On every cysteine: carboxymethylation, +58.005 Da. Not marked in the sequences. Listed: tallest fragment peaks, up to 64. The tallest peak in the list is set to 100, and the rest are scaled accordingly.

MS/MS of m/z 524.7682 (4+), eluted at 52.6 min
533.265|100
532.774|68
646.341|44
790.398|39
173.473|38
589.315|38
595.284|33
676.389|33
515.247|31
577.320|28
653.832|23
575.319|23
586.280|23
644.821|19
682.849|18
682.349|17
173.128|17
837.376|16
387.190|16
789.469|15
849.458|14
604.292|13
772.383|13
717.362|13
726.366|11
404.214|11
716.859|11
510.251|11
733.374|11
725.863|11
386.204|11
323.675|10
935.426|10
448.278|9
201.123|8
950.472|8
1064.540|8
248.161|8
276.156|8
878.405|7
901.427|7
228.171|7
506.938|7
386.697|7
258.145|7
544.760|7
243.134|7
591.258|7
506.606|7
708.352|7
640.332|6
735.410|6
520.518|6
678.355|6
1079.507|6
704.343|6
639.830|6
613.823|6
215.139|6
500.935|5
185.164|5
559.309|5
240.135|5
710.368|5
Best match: VKLEQHVDDLEGSLEQEK, probability 0.99
Mods: none
Elemental formula: C89H146N24O34
Matched intensity: 47%
Cleavages seen: 10 of 17
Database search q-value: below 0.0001
Observed mass: 2095.044 Da
Order not shown by the fragments: V1-K2, E4-H6, V7-D9, L14-E15, E17-K18
Matched peaks:
| m/z | ion |
|---|---|
| 532.77 | b9++ |
| 646.34 | y5 |
| 790.40 | y7 |
| 589.32 | b10++ |
| 515.25 | y4-H2O |
| 653.83 | b11++ |
| 682.85 | b12++ iso1 |
| 682.35 | b12++ |
| 387.19 | y3-NH3 |
| 772.38 | y7-H2O |
| 717.36 | b13-H2O++ iso1 |
| 726.37 | b13++ iso1 |
| 404.21 | y3 |
| 716.86 | b13-H2O++ |
| 733.37 | y6 |
| 725.86 | b13++ |
| 386.20 | y3-H2O |
| 323.68 | y5++ |
| 1064.54 | b9 |
| 276.16 | y2 |
| 878.41 | y15++ |
| 901.43 | y8-H2O |
| 228.17 | b2 |
| 386.70 | y7-H2O++ |
| 258.15 | y2-H2O |
| 243.13 | LE internal |
| 735.41 | b6 |
| 520.52 | p-NH3++++ |
| 215.14 | LE-CO internal |
Another precursor seems to contribute: LSGGHSLHETSTVLVETVTK (4+), giving b2 201.12, y2 248.16, y4 448.28, y5 577.32, y6 676.39, y7 789.47

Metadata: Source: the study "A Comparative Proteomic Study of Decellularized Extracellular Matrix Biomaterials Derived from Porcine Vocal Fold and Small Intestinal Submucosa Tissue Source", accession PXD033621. This one is from Sus scrofa. Sample details: material: vocal fold; treatment: native (not decellularized). Proteolysis: trypsin. MS instrument: Orbitrap Fusion.